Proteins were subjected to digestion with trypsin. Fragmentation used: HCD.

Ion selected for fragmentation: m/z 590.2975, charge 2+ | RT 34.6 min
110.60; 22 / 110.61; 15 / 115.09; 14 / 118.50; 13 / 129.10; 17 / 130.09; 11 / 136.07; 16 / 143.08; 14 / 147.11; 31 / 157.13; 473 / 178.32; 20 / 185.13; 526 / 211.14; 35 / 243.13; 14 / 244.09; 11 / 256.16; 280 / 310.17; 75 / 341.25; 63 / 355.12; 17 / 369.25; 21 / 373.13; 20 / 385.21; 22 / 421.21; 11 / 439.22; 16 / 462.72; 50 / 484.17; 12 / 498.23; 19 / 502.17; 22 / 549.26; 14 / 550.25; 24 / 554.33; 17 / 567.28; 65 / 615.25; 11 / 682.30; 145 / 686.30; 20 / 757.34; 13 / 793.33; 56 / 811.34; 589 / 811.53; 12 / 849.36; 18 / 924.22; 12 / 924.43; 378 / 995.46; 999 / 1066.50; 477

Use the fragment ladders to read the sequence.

Precursor at m/z 590.2975 and 2+, hence neutral mass 1178.580 Da.

Beginning at water plus a proton (19.018), read the y ions from the C-terminus:
y1 147.11: +128.09 = K
y2 310.17: +163.06 = Y
y3 439.22: +129.05 = E
y4 567.28: +128.06 = Q
y5 682.30: +115.02 = D
y6 811.34: +129.04 = E
y7 924.43: +113.09 = L/I
y8 995.46: +71.03 = A
y9 1066.50: +71.04 = A
Interval from the last y ion to the full peptide (MH+): 113.09 = L/I

b fragments, read from the N-terminus, starting with one proton (1.007):
b2 185.13: +184.12 = tentatively A + L/I, order unknown
b3 256.16: +71.03 = A
b4 369.25: +113.09 = L/I

The matching sequence is IAAIEDQEYK, which has a calculated mass of 1178.582 Da. The mass differences alone cannot distinguish L from I.

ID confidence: 99%
Matched peaks: 115.09 internal AA-CO, 129.10 y1-H2O, 130.09 y1-NH3, 136.07 imm. Y, 143.08 internal AA, 147.11 y1, 157.13 a2, 185.13 b2, 243.13 internal IE, 244.09 internal DQ, 256.16 b3, 310.17 y2, 341.25 a4, 355.12 internal EDQ-H2O, 369.25 b4, 373.13 internal EDQ, 385.21 internal AAIE, 421.21 y3-H2O, 439.22 y3, 462.72 y7++, 498.23 y8++, 502.17 internal EDQE, 549.26 y4-H2O, 550.25 y4-NH3, 567.28 y4, 682.30 y5, 793.33 y6-H2O, 811.34 y6, 924.43 y7, 995.46 y8, 1066.50 y9